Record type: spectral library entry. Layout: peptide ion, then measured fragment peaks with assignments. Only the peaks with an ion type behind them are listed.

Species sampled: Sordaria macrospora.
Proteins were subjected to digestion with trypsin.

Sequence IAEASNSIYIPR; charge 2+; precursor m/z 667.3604
102.055=8 = imm E; 136.075=9 = imm Y; 157.133=48 = a2; 173.092=13 = AE-CO internal; 175.119=11 = y1; 185.128=82 = b2; 201.087=25 = AE internal; 255.145=11 = y2-NH3; 272.123=12 = AEA internal; 272.171=75 = y2
314.171=31 = b3; 385.257=26 = y3; 548.319=60 = y4; 661.406=35 = y5; 748.434=51 = y6; 862.475=47 = y7; 949.511=100 = y8; 1003.513=6 = y9-NH3; 1020.550=89 = y9; 1149.592=71 = y10
1220.631=35 = y11
Certainty: 0.99